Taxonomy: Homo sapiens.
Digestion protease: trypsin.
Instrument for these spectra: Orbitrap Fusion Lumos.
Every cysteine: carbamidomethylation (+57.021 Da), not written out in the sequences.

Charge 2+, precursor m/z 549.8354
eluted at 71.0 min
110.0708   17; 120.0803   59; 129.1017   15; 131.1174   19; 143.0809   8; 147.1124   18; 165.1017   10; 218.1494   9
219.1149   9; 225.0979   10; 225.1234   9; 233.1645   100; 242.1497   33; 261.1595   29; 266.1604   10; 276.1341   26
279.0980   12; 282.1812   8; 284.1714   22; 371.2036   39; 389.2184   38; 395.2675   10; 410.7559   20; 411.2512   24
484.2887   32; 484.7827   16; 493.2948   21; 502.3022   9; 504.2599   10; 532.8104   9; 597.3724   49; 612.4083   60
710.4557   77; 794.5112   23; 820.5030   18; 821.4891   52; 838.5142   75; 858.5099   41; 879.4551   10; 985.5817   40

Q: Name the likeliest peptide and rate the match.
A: IFQLLLSHK
Confidence in the match: 0.99

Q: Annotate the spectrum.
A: 233.16 (a2+) | 710.46 (y6+) | 838.51 (y7+) | 120.08 (imm(F)) | 821.49 (y7-NH3+) | 597.37 (y5+) | 985.58 (y8+) | 371.20 (y3+) | 389.22 (b3+) | 242.15 (int(QL)) | 484.29 (y4+) | 261.16 (b2+) | 276.13 (int(FQ)) | 411.25 (y7-NH3++) | 284.17 (y2+) | 493.29 (y8++) | 410.76 (y7-H2O++) | 820.50 (y7-H2O+) | 147.11 (y1+) | 110.07 (imm(H)) | 484.78 (y8-NH3++) | 129.10 (y1-H2O+) | 266.16 (y2-H2O+) | 225.10 (int(SH)) | 502.30 (b4+)